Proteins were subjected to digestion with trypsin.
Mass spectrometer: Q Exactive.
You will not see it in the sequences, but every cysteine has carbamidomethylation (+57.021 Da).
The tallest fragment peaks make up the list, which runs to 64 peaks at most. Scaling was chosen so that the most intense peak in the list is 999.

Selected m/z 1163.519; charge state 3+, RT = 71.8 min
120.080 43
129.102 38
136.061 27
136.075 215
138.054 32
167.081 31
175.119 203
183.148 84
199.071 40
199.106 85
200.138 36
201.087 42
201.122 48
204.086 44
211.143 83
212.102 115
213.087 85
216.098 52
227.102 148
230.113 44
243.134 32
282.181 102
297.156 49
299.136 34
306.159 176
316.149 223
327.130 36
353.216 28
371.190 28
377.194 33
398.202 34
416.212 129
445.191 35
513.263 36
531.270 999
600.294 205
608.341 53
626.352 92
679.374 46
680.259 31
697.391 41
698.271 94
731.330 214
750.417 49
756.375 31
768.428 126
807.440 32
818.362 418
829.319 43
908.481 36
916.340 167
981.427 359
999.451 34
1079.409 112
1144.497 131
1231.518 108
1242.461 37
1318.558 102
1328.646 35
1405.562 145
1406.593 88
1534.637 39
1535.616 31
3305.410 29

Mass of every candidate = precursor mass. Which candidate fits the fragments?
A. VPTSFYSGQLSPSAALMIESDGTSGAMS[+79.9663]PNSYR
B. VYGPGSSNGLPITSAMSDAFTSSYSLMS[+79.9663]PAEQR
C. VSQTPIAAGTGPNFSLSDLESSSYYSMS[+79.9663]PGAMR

Answer C: VSQTPIAAGTGPNFSLSDLESSSYYSMS[+79.9663]PGAMR. Matched fragment ions of the b and y series: 1 for A, 1 for B and 14 for C.

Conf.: very high
Peak labels: y5 at 531.270 | y8-H3PO4 at 818.362 | y9-H3PO4 at 981.427 | int LSD at 316.149 | immonium Y at 136.075 | y7-H3PO4 at 731.330 | y6-H3PO4 at 600.294 | y1 at 175.119 | y2 at 306.159 | y8 at 916.340 | y13-H3PO4 at 1405.562 | y10-H3PO4 at 1144.497 | b4 at 416.212 | b8 at 768.428 | int PN at 212.102 | y9 at 1079.409 | y11-H3PO4 at 1231.518 | int PIA at 282.181 | y12-H3PO4 at 1318.558 | y6 at 698.271 | b6 at 626.352 | int TP at 199.106 | int PI-CO at 183.148 | int PI at 211.143 | b6-H2O at 608.341 | int SQ at 216.098 | b8-H2O at 750.417 | b3-H2O at 297.156 | int SL at 201.122 | b7-H2O at 679.374 | int QT at 230.113 | immonium F at 120.080 | y7 at 829.319 | b7 at 697.391 | y14-H3PO4 at 1534.637 | y10 at 1242.461 | b5 at 513.263 | b10-H2O at 908.481 | int SDLE at 445.191 | b4-H2O at 398.202 | y3 at 377.194 | int LE at 243.134 | b9-H2O at 807.440 | y6-H2O at 680.259 | int PIAA at 353.216